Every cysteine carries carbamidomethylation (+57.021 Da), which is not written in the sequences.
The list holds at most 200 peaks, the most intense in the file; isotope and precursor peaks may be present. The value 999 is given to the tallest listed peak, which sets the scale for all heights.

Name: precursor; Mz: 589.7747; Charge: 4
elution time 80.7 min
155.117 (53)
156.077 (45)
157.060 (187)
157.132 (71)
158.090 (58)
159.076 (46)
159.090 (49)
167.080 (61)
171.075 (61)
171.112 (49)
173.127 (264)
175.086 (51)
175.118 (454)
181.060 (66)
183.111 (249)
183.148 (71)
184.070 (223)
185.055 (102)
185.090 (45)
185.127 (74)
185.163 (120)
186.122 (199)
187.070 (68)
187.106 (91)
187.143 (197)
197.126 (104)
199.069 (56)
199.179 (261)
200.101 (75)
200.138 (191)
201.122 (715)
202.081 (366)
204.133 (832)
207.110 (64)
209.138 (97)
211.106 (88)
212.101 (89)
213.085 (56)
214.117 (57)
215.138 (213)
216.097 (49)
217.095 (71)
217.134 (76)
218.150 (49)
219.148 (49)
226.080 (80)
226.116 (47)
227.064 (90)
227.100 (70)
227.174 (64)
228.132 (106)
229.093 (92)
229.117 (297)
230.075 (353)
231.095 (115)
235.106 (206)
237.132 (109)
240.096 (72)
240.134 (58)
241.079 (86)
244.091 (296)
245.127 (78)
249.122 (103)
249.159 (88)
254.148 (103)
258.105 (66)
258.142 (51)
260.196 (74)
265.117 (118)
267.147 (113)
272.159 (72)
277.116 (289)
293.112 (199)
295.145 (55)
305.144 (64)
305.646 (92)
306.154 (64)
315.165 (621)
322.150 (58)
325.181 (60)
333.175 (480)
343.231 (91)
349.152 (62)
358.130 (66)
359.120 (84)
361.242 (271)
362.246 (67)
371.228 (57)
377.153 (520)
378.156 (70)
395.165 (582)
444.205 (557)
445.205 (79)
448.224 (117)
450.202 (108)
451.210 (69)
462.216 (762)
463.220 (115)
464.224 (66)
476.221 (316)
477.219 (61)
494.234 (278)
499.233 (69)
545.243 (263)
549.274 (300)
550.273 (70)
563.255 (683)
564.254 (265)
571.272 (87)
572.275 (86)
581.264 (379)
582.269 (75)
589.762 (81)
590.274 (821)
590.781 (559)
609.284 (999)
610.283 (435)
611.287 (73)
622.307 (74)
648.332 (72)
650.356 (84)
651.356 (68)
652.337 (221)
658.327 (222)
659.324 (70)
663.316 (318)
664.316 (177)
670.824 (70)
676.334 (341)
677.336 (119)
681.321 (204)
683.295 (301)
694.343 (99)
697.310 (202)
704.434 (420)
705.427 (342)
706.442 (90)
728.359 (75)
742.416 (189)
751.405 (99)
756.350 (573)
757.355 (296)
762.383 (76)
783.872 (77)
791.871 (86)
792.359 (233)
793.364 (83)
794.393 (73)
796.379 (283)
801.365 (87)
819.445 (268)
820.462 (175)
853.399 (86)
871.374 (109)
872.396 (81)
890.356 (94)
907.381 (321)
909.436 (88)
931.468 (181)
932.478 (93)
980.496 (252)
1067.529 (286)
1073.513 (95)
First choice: EQHVSIPSHQVNEDFFEEGK
ID confidence: very high
Modified residues: none | Precursor mass error: -3.0 ppm | Cleavages seen: 11 of 19 | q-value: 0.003 | Neutral mass: 2355.070 Da | Residues whose order the peaks leave open: E1-Q2, P7-E13, G19-K20
Labelled peaks: 186.122 y2-H2O | 187.106 y2-NH3 | 204.133 y2 | 240.096 b2-H2O | 241.079 b2-NH3 | 258.105 b2 | 305.144 y5^2 | 315.165 y3-H2O | 322.150 internal PSH | 333.175 y3 | 359.120 internal NED | 377.153 b3-H2O | 378.156 b3-H2O 13C | 395.165 b3 | 444.205 y4-H2O | 445.205 y4-H2O 13C | 462.216 y4 | 463.220 y4 13C | 464.224 y4 13C2 | 476.221 b4-H2O | 494.234 b4 | 549.274 internal PSHQV | 550.273 internal PSHQV 13C | 563.255 b5-H2O | 564.254 b5-H2O 13C | 581.264 b5 | 582.269 b5 13C | 609.284 y5 | 610.283 y5 13C | 611.287 y5 13C2 | 663.316 internal PSHQVN | 664.316 internal PSHQVN 13C | 676.334 b6-H2O | 677.336 b6-H2O 13C | 694.343 b6 | 756.350 y6 | 757.355 y6 13C | 792.359 b14-NH3^2 | 871.374 y7

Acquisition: Digested with trypsin. Mass spectrometer used: Q Exactive.